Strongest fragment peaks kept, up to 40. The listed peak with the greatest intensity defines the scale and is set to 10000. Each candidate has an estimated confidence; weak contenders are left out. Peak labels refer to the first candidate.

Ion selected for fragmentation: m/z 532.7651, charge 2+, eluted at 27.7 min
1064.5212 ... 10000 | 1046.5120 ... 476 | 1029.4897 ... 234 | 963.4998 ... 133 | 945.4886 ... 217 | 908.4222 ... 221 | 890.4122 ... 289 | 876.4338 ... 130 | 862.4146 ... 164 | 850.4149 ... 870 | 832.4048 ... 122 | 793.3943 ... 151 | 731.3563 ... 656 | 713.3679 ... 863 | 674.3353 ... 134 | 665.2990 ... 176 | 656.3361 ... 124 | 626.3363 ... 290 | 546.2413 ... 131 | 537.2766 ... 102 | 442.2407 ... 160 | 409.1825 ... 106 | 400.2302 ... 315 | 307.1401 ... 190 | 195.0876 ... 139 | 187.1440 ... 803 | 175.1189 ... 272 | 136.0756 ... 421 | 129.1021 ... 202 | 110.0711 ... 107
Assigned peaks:
- 1064.52: precursor
- 713.37: y6-NH3
- 136.08: imm. Y
- 400.23: y3
- 626.34: y5-NH3
- 890.41: b9
- 175.12: y1
- 665.30: b7
- 862.41: a9
- 876.43: y7-NH3
Best hit: GGGYSSRPQR
Confidence in the match: 60%
Neutral mass: 1063.516 Da

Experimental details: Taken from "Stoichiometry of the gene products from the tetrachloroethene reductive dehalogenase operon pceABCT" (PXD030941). Proteolysis: trypsin. Spectra were acquired on Orbitrap Exploris 480.